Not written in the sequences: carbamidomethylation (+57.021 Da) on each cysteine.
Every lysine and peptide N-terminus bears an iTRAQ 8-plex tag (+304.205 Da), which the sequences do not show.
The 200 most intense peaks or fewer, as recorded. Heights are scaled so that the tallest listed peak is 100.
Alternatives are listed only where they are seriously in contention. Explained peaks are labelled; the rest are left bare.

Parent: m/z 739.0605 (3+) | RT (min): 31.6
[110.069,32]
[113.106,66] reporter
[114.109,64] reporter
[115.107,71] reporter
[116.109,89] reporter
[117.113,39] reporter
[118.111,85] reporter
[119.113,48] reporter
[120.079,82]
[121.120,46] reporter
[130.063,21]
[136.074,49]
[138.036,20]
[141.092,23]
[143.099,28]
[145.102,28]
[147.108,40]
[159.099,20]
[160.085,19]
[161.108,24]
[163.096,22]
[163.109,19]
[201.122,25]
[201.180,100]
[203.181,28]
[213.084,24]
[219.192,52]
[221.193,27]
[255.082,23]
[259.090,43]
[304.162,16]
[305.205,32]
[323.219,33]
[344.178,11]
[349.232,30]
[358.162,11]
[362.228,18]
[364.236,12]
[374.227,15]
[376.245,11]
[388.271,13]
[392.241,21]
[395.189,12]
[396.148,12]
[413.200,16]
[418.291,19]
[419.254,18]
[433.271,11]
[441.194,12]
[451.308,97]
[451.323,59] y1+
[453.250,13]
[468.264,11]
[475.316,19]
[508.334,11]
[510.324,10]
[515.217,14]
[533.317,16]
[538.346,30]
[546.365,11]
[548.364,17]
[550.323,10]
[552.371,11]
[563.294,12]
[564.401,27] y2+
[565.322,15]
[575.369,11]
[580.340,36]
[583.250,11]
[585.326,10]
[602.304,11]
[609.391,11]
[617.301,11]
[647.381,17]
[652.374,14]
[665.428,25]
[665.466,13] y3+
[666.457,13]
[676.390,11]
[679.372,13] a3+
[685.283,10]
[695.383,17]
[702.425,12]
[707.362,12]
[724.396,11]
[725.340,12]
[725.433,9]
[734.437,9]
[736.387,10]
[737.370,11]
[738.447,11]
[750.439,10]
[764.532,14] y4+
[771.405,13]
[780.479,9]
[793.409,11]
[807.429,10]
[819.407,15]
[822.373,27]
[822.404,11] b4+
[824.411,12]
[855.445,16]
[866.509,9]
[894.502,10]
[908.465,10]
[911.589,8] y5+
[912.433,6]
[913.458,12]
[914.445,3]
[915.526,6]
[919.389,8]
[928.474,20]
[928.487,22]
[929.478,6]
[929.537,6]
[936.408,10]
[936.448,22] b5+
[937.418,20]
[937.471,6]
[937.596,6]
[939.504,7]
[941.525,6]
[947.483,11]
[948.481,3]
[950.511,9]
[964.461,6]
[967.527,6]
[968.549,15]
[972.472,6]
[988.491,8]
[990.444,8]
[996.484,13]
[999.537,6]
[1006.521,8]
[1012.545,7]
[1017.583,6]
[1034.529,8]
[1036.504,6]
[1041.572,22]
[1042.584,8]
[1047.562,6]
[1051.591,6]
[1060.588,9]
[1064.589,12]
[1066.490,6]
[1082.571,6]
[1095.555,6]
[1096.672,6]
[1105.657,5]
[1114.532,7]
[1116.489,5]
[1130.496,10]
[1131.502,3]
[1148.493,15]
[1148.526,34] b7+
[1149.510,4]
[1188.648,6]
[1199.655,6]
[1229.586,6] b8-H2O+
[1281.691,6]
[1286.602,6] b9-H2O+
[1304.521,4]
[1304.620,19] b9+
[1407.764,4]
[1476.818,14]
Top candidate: SWEDNPDVGFVTIK
Confidence: 0.90
Modified residues: only the fixed ones
Formula: C87[13C]14H155N23[15N]2O30
Calculated monoisotopic mass: 2214.1782 Da
Precursor error: -8.4 ppm
Explained intensity: 25%
Bonds covered: 8 of 13
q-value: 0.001
Protein: 3-hydroxyisobutyryl-CoA hydrolase (Ahy_A02g009487, A0A445EH80)
Position in protein: 71-84
Observed mass: 2214.160 Da

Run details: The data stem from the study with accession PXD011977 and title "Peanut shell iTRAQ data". Sample organism: Arachis hypogaea. Sample conditions: run type: fraction series; material: shell; extract: high-pH reversed-phase peptide fraction; itraq channels: mixed treatment conditions. Proteolytic enzyme: trypsin. These spectra were measured on TripleTOF 5600.